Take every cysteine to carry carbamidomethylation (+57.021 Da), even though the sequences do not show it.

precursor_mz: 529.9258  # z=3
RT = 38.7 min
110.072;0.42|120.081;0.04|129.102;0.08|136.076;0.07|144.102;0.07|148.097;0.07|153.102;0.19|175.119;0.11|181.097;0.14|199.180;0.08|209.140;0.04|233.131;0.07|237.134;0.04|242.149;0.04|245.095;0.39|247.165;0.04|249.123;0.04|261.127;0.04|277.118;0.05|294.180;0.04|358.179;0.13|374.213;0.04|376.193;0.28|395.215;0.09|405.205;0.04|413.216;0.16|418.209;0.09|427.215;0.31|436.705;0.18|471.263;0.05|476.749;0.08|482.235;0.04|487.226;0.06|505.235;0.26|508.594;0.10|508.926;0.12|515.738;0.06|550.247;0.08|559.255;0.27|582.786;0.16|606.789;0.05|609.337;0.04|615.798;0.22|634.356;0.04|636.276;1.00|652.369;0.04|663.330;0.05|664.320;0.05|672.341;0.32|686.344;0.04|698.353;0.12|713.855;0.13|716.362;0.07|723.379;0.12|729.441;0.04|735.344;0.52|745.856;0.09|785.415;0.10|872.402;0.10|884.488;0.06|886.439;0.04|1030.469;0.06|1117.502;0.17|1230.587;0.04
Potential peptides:
- PM(ox)LLSGTHVMEGSGR (confident)
Modifications: oxidation on M2; Monoisotopic mass: 1586.7545 Da; Mass error: +0.7 ppm; Bonds covered: 12 of 14; Observed mass: 1586.756 Da; Stretches of unproven order: G12-G14
Labelled peaks: imm(H) at 110.07, y1 at 175.12, b2-CH4SO at 181.10, internal HV-CO at 209.14, internal M(ox)L-CO at 233.13, internal HV at 237.13, b2 at 245.10, internal M(ox)L at 261.13, b3-CH4SO at 294.18, b3 at 358.18, internal M(ox)LL at 374.21, y4 at 376.19, b8-H2O++ at 418.21, b8++ at 427.22, y8++ at 436.71, b4 at 471.26, b9++ at 476.75, y9++ at 487.23, y5 at 505.24, prec-CH4SO+++ at 508.59, prec-CH4SO+++ isotope at 508.93, y10++ at 515.74, y11-H2O++ at 550.25, y11++ at 559.26, b11++ at 606.79, y12++ at 615.80, y6 at 636.28, b7-CH4SO at 652.37, y13-H2O++ at 663.33, y13++ at 672.34, b7-H2O at 698.35, y14-CH4SO++ at 713.86, b7 at 716.36, y7 at 735.34, y14++ at 745.86, y8 at 872.40, y10 at 1030.47, y11 at 1117.50, y12 at 1230.59

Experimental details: Species: Homo sapiens. Tandem mass spectra were obtained by HCD.